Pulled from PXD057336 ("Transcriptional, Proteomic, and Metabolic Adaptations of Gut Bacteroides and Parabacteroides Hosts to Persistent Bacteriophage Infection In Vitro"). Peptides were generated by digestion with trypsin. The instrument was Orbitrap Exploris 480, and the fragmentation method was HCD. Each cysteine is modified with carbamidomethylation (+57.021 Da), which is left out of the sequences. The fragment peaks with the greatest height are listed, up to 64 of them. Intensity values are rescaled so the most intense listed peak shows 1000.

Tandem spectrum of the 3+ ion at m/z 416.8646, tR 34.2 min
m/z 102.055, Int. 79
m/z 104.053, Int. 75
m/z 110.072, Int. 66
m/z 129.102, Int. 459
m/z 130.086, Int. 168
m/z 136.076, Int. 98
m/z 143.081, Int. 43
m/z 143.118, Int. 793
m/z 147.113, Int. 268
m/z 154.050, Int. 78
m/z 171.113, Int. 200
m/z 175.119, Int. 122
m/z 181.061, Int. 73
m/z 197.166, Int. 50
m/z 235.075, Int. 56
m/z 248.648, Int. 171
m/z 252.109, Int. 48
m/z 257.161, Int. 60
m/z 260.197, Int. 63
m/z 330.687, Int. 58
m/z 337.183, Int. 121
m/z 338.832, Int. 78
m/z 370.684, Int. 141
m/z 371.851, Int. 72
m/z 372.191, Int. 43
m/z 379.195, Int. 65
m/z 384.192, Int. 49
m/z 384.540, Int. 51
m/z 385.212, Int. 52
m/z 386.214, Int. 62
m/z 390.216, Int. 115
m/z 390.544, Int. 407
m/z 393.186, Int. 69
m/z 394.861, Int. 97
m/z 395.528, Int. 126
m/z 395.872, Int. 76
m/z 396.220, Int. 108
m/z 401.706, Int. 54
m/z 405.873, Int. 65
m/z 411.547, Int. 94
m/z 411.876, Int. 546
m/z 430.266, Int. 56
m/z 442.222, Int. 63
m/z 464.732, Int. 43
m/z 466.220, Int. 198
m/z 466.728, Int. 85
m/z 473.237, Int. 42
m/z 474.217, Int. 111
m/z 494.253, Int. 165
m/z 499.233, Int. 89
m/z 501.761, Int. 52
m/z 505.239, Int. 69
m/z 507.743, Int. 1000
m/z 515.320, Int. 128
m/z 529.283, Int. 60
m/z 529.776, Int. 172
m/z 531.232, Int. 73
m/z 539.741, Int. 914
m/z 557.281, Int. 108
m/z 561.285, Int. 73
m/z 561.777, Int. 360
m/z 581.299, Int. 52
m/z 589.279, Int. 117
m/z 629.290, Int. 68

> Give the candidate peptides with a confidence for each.
AVM(ox)EEMRPNR, 98%

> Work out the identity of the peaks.
175.12 is y1, 386.21 is y3, 337.18 is y5++, 401.71 is y6++, 466.22 is y7++, 539.74 is y8++, 589.28 is y9++, 171.11 is b2, 393.19 is y6-NH3++, 507.74 is y8-CH4SO++, 531.23 is y8-NH3++, 557.28 is y9-CH4SO++, 143.12 is a2, 102.06 is imm. E, 104.05 is imm. M

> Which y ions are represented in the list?
y1, y3, y5, y6, y7, y8 and y9.

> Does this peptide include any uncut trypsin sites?
No missed sites.